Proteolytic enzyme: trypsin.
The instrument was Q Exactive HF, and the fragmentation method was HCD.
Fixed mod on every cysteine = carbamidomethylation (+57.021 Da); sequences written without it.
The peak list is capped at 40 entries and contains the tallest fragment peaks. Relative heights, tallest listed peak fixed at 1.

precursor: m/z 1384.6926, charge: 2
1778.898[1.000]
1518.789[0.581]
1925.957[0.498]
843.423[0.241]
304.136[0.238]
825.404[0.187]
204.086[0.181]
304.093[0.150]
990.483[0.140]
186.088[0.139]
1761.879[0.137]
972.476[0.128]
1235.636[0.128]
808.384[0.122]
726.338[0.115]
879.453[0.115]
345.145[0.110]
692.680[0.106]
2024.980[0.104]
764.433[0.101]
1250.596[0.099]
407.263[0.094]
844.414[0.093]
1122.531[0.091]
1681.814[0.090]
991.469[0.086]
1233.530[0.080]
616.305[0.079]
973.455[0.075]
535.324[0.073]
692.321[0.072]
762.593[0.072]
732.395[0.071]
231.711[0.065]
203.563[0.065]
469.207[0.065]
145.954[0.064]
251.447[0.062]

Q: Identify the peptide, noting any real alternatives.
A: GQLTTDQVFPYPSVLNEDQTQFLK
Confidence: secure, 99%

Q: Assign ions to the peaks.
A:
y(3)+ 407.263
y(4)+ 535.324
y(6)+ 764.433
y(7)+ 879.453
y(9)+ 1122.531
y(10)+ 1235.636
y(13)+ 1518.789
y(14)+ 1681.814
y(15)+ 1778.898
y(16)+ 1925.957
b(2)+ 186.088
b(6)+ 616.305
b(8)+ 843.423
b(9)+ 990.483
b(11)+ 1250.596
y(8)-NH3+ 991.469
y(15)-NH3+ 1761.879
b(7)-H2O+ 726.338
b(8)-H2O+ 825.404
b(9)-H2O+ 972.476
b(9)-NH3+ 973.455

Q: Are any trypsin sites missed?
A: No site was missed.

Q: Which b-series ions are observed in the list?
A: b2, b6, b8, b9 and b11.

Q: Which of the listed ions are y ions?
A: y3, y4, y6, y7, y9, y10, y13, y14, y15 and y16.

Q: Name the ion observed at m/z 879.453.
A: The signal at m/z 879.453 corresponds to y(7)+, namely the last 7 residues (DQTQFLK), charge 1+.